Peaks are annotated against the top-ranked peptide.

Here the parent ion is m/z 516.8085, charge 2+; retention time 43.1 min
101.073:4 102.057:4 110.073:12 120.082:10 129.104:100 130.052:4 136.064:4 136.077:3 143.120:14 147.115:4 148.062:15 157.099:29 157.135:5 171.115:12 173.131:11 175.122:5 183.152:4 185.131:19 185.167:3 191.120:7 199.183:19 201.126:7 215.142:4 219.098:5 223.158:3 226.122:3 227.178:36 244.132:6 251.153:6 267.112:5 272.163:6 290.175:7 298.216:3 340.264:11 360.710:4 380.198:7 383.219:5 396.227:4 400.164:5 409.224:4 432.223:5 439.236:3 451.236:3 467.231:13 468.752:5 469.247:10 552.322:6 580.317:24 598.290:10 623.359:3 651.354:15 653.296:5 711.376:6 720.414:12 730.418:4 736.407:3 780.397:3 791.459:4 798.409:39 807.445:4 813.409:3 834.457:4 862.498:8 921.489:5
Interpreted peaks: 147.115 = y1, 791.459 = y7, 862.498 = y8, 171.115 = b2, 129.104 = y1-18, 143.120 = a2, 102.057 = E immonium
Best match: VAATLETTVK, probability 0.90
Mods: none
Error: +15.6 ppm
Matched intensity: 23%
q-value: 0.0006
From protein: Large ribosomal subunit protein bL20 (rplT, A0AB35FYJ0)
Residues: 127-136
Species: Leuconostoc gelidum
Observed mass: 1031.602 Da
Apparently also in the isolation window: ISNPTIFSR, charge 2, m/z 517.79; its peaks: 175.122 = y1, 201.126 = b2, 409.224 = y3, 623.359 = y5, 720.414 = y6, 834.457 = y7, 921.489 = y8

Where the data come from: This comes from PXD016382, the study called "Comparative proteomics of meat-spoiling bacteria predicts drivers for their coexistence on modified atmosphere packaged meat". Experimental condition: material: bacterial cells; medium: meat simulation medium; time: exponential growth phase. Cleavage enzyme: trypsin. MS2 spectra: HCD, acquired on Q Exactive HF-X.